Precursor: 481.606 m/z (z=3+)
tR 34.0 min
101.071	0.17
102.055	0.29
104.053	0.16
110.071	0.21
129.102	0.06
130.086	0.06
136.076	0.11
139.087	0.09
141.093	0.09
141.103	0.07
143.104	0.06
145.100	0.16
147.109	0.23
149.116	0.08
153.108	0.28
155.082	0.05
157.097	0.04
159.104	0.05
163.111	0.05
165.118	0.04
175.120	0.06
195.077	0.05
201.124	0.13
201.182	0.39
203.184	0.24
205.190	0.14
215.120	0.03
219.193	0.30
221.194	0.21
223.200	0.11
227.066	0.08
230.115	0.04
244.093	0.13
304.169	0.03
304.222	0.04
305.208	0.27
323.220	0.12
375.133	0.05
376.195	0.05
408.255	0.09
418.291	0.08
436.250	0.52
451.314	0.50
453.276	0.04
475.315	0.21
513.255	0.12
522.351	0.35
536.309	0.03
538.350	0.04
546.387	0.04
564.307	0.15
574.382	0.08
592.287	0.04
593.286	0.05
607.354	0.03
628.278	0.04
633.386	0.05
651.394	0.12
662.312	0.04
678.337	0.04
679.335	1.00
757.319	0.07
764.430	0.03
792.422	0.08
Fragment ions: {"451.31": "y1 +K(+304.21)", "522.35": "y2 +A", "651.39": "y3 +E", "436.25": "b1 +(+304.21)-M", "564.31": "b2 +Q", "679.34": "b3 +D", "792.42": "b4 +L", "633.39": "y3-H2O", "662.31": "b3-NH3", "408.26": "a1", "536.31": "a2", "101.07": "imm Q", "102.06": "imm E", "104.05": "imm M", "305.21": "tag ion"}
Top candidate: (+304.21)-MQDLEAK(+304.21)
Certainty: high, 99%
Modifications: an iTRAQ 8-plex tag on the N-terminus and an iTRAQ 8-plex tag on K7 | Theoretical neutral mass: 1441.8060 Da | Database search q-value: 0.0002 | Order not fixed by the main ion series: none

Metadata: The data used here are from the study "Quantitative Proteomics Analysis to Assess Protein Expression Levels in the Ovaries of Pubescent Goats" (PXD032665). The sample material stems from Capra hircus. Recorded for this sample: strain: Anhui white goat; material: ovary; itraq mix: prepubertal and pubertal ovaries. Digestion was done with trypsin. Data were collected on Q Exactive HF.